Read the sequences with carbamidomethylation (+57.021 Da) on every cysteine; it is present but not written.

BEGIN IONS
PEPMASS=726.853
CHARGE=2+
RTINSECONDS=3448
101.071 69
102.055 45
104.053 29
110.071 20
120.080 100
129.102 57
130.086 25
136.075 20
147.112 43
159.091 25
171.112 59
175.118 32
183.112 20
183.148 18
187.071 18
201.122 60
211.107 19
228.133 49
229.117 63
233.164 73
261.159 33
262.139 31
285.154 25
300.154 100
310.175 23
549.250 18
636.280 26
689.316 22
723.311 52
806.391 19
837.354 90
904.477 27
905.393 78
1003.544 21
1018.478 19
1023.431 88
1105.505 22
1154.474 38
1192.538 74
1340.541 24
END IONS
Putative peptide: FLSSLSEEEQQR
Posterior probability: 0.99
Competing matches: none
Elemental formula: C61H97N17O24
Calculated mass: 1451.6892 Da
Explained intensity: 34%
Backbone bonds with an ion: 6 of 11
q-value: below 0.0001
Organism: Sparus aurata
Precursor neutral mass: 1451.691 Da
Labelled peaks:
| m/z | ion |
|---|---|
| 101.071 | Q immonium |
| 102.055 | E immonium |
| 120.080 | F immonium |
| 175.118 | y1 |
| 233.164 | a2 |
| 261.159 | b2 |
| 689.316 | y5 |
| 905.393 | y7 |
| 1018.478 | y8 |
| 1105.505 | y9 |
| 1192.538 | y10 |

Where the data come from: organism=Sparus aurata. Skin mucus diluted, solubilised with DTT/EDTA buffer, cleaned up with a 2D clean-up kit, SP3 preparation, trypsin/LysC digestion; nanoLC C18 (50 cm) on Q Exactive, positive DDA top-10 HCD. Recorded for this sample: material: skin mucus; treatment: hypoxia. Proteolytic enzyme: trypsin. Spectra from Q Exactive.